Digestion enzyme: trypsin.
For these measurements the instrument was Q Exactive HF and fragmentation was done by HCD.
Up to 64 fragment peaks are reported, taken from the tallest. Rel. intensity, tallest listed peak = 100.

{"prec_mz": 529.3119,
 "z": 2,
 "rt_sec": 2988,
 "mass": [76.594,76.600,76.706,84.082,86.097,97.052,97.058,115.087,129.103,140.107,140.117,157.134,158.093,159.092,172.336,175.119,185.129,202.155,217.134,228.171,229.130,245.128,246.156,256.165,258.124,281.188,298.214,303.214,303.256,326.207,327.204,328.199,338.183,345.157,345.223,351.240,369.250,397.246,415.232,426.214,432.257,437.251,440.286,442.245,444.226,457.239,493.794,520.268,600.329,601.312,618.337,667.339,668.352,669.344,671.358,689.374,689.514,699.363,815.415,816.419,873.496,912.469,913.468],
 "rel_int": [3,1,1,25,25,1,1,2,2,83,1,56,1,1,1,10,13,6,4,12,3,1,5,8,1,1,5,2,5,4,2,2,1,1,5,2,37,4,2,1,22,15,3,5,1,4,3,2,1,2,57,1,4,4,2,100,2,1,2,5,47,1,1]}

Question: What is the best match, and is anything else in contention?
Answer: ALK(prop)AWSVAR
Assignment confidence: 90%

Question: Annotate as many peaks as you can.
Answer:
imm. L/I: 86.097
a2: 157.134
y1-NH3: 158.093
imm. W: 159.092
y1: 175.119
b2: 185.129
internal K(prop)A-CO: 228.171
y2-NH3: 229.130
y2: 246.156
internal K(prop)A: 256.165
internal AW: 258.124
internal LK(prop): 298.214
y3-NH3: 328.199
internal AWS: 345.157
y3: 345.223
b3-H2O: 351.240
b3: 369.250
y4-NH3: 415.232
y4: 432.257
y7++: 437.251
b4: 440.286
internal K(prop)AW: 442.245
internal AWSV: 444.226
y8++: 493.794
y5-H2O: 600.329
y5-NH3: 601.312
y5: 618.337
y6-H2O: 671.358
y6: 689.374
y7: 873.496

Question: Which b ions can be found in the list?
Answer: b2, b3 and b4.

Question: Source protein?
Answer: Albumin (ALB, P02769, Bos taurus), residues 233 to 241.

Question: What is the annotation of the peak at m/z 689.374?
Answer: The ion observed at m/z 689.374 is y6. It represents the last 6 residues (AWSVAR), charge 1+.